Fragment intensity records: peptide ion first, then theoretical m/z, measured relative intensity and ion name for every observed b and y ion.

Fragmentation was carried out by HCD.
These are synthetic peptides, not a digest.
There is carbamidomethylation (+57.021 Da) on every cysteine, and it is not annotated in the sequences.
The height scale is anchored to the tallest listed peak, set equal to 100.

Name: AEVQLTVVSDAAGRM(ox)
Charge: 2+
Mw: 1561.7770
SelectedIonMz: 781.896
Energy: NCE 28
ProductMz  Height [%] ion
================================
166.053    74         y1
201.087    100        b2
300.155    55         b3
322.154    14         y2
379.176    35         y3
428.214    55         b4
450.213    24         y4
521.250    31         y5
541.298    33         b5
636.277    24         y6
642.346    27         b6
741.414    11         b7
822.377    76         y8
840.483    11         b8
921.446    35         y9
1022.494   47         y10
1135.578   20         y11

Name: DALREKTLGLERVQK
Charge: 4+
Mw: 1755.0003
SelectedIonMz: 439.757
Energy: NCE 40
ProductMz  Height [%] ion
================================
147.113    85         y1
187.071    25         b2
265.674    9          y4²⁺
386.737    12         y6²⁺
407.725    17         b7²⁺
415.248    46         y7²⁺
456.257    44         b4
471.790    24         y8²⁺
523.986    11         y13³⁺
530.341    17         y4
585.299    16         b5
659.383    42         y5
713.394    38         b6
772.468    24         y6
829.489    100        y7
942.573    8          y8

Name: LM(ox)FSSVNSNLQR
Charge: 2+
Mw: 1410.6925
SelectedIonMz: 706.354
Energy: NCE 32
ProductMz  Height [%] ion
================================
175.119    12         y1
261.127    63         b2
303.178    6          y2
408.195    28         b3
416.262    4          y3
495.227    3          b4
530.305    6          y4
582.259    1          b5
617.337    13         y5
649.812    2          y11²⁺
681.328    1          b6
731.379    36         y6
795.371    1          b7
830.448    19         y7
917.480    35         y8
1004.512   100        y9
1151.580   89         y10
1298.616   1          y11

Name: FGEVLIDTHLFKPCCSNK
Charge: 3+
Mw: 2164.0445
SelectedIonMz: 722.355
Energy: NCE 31
ProductMz  Height [%] ion
================================
147.113    21         y1
205.097    66         b2
261.156    15         y2
334.140    89         b3
348.188    8          y3
383.155    5          y6²⁺
433.208    18         b4
508.218    4          y4
546.292    7          b5
645.808    16         y10²⁺
668.249    6          y5
696.332    32         y11²⁺
753.845    34         y12²⁺
765.302    78         y6
810.387    74         y13²⁺
866.929    100        y14²⁺
893.397    23         y7
916.463    50         y15²⁺
980.985    13         y16²⁺
1009.495   44         y17²⁺
1040.465   37         y8
1153.549   24         y9
1290.608   5          y10
1506.683   7          y12

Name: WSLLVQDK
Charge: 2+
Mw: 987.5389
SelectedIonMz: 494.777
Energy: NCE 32
ProductMz  Height [%] ion
================================
147.113    15         y1
262.140    43         y2
274.119    29         b2
301.679    2          y5²⁺
358.221    1          y6²⁺
387.203    6          b3
390.198    66         y3
489.267    91         y4
500.287    1          b4
599.355    1          b5
602.351    87         y5
715.435    81         y6
802.467    100        y7

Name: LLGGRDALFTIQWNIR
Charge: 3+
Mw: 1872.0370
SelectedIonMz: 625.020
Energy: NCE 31
ProductMz  Height [%] ion
================================
175.119    13         y1
227.175    14         b2
284.197    1          b3
288.203    5          y2
342.195    1          b7²⁺
358.696    4          y5²⁺
398.737    3          b8²⁺
402.246    18         y3
415.238    3          y6²⁺
465.761    2          y7²⁺
472.272    2          b9²⁺
522.795    6          b10²⁺
588.325    68         y4
683.383    15         b7
716.384    100        y5
795.431    3          y13²⁺
796.468    36         b8
823.942    84         y14²⁺
829.468    30         y6
880.484    19         y15²⁺
930.516    25         y7
943.536    29         b9
1044.584   30         b10
1077.584   6          y8
1157.668   8          b11
1285.726   3          b12

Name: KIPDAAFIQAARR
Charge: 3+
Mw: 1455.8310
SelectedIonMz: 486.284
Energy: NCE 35
ProductMz  Height [%] ion
================================
175.119    8          y1
242.186    4          b2
301.180    1          y5²⁺
331.220    1          y2
357.722    1          y6²⁺
402.257    1          y3
431.256    2          y7²⁺
466.775    2          y8²⁺
502.293    33         y9²⁺
559.807    12         y10²⁺
596.340    1          b6
601.353    2          y5
608.333    100        y11²⁺
664.875    6          y12²⁺
714.437    1          y6
861.505    1          y7
932.542    1          y8
1118.607   1          y10

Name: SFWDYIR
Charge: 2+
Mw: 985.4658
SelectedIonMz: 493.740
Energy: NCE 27
ProductMz  Height [%] ion
================================
175.119    3          y1
235.108    14         b2
288.203    2          y2
376.690    6          y5²⁺
421.187    1          b3
450.224    3          y6²⁺
451.266    13         y3
536.214    1          b4
566.293    29         y4
699.277    1          b5
752.373    100        y5
899.441    1          y6

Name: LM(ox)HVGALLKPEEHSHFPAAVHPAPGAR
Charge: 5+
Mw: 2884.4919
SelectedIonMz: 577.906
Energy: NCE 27
ProductMz  Height [%] ion
================================
175.119    5          y1
200.619    5          y4²⁺
261.127    18         b2
284.664    53         y6²⁺
348.530    4          y11³⁺
353.193    13         y7²⁺
369.702    2          b7²⁺
397.552    2          y12³⁺
398.186    8          b3
400.230    46         y4
438.246    2          y9²⁺
443.239    9          y13³⁺
471.267    10         y5
472.249    11         y14³⁺
473.764    2          y10²⁺
490.292    2          b9²⁺
497.254    9          b4
517.936    3          y15³⁺
520.273    4          b14³⁺
522.291    56         y11²⁺
560.950    7          y16³⁺
565.959    7          b15³⁺
568.320    100        y6
595.825    19         y12²⁺
603.339    4          b11²⁺
603.964    3          y17³⁺
614.982    13         b16³⁺
625.313    10         b6
636.315    79         y18³⁺
664.355    10         y13²⁺
671.012    4          b18³⁺
679.013    12         y19³⁺
705.379    10         y7
707.871    5          y14²⁺
716.708    4          y20³⁺
727.714    12         b20³⁺
736.390    6          b13²⁺
738.397    15         b7
773.400    5          b21³⁺
779.906    3          b14²⁺
797.089    10         y23³⁺
851.481    12         b8
1041.533   4          b19²⁺
1043.574   2          y11
1091.067   6          b20²⁺

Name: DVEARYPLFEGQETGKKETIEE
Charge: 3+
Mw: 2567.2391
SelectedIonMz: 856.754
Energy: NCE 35
ProductMz  Height [%] ion
================================
148.060    55         y1
215.103    50         b2
286.145    4          b5²⁺
344.145    20         b3
367.677    12         b6²⁺
390.187    7          y3
416.203    20         b7²⁺
467.248    6          y8²⁺
472.745    6          b8²⁺
517.772    7          y9²⁺
546.280    12         b9²⁺
571.283    58         b5
582.293    7          y10²⁺
610.801    11         b10²⁺
639.312    10         b11²⁺
646.322    4          y11²⁺
674.833    8          y12²⁺
734.347    70         b6
748.372    22         y6
933.489    11         y8
944.484    100        b8
974.992    8          b17²⁺
1034.536   15         y9
1039.513   8          b18²⁺
1090.037   7          b19²⁺
1091.552   46         b9
1146.579   6          b20²⁺
1163.579   9          y10
1220.595   22         b10
1277.616   13         b11

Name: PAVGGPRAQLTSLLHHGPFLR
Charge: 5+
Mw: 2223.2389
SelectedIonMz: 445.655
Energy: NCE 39
ProductMz  Height [%] ion
================================
169.097    68         b2
175.119    28         y1
266.666    4          y4²⁺
268.166    14         b3
288.203    6          y2
318.185    7          b7²⁺
325.187    6          b4
326.187    3          y8³⁺
353.703    10         b8²⁺
363.706    36         y6²⁺
363.882    1          y9³⁺
382.208    4          b5
417.733    42         b9²⁺
432.235    26         y7²⁺
435.271    9          y3
474.275    3          b10²⁺
488.777    6          y8²⁺
532.324    23         y4
545.319    5          y9²⁺
588.835    11         y10²⁺
589.346    100        y5
635.362    3          b7
639.359    7          y11²⁺
646.355    1          b19³⁺
681.399    3          b14²⁺
706.399    7          b8
726.405    88         y6
834.458    14         b9
863.464    19         y7
947.542    2          b10
976.548    5          y8

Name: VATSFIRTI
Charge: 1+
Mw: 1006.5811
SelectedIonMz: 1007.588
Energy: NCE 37
ProductMz  Height [%] ion
================================
171.113    100        b2
272.160    54         b3
359.193    26         b4
389.251    43         y3
502.335    20         y4
506.261    46         b5
619.345    13         b6
649.403    24         y5
736.435    13         y6
775.446    66         b7
876.494    29         b8

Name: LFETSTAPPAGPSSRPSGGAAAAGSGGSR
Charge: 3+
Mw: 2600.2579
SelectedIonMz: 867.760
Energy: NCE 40
ProductMz  Height [%] ion
================================
175.119    14         y1
261.160    25         b2
319.172    1          y3
376.194    4          y4
390.202    5          b3
463.226    3          y5
491.250    2          b4
520.247    6          y6
551.765    2          y14²⁺
591.284    5          y7
629.816    2          y15²⁺
662.322    5          y8
673.332    3          y16²⁺
733.359    8          y9
750.378    5          b15²⁺
765.374    7          y18²⁺
793.885    17         y19²⁺
804.396    3          y10
829.404    15         y20²⁺
861.417    3          y11
877.930    29         y21²⁺
918.439    38         y12
926.456    100        y22²⁺
961.975    20         y23²⁺
1005.471   2          y13
1012.499   13         y24²⁺
1056.015   8          y25²⁺
1102.524   29         y14
1106.539   5          y26²⁺
1171.060   4          y27²⁺